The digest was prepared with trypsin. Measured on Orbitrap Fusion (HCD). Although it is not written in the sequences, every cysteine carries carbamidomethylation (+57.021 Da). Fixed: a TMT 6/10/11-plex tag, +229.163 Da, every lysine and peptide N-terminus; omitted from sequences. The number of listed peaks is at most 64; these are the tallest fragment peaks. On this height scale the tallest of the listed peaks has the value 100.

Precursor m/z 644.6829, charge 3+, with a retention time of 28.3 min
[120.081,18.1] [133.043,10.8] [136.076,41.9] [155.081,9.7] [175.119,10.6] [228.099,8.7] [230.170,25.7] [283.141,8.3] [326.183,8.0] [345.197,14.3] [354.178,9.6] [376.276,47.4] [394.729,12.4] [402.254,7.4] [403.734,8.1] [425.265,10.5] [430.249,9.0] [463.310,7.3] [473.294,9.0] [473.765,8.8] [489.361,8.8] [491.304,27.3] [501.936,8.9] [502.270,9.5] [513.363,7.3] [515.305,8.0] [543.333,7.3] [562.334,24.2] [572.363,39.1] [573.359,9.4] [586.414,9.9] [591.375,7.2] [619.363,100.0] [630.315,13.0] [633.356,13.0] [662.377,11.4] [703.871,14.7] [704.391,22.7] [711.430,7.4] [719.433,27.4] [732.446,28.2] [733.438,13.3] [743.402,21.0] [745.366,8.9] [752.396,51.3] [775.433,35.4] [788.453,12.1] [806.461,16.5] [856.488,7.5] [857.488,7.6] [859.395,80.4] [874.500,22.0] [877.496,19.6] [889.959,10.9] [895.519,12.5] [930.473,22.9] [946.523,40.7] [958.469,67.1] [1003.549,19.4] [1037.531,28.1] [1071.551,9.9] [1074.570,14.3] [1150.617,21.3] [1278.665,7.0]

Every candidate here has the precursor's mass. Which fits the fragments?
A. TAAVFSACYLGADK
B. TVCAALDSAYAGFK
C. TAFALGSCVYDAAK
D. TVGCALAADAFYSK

A

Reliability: confident, 99%
Fragment matches: imm F = 120.081; imm C(cam) = 133.043; imm Y = 136.076; cleaved tag = 230.170; y1 = 376.276; b2 = 402.254; b3 = 473.294; y2 = 491.304; y3 = 562.334; b4 = 572.363; y4 = 619.363; b5 = 719.433; y5 = 732.446; b6-18 = 788.453; b6 = 806.461; b7 = 877.496; y6 = 895.519; b8 = 1037.531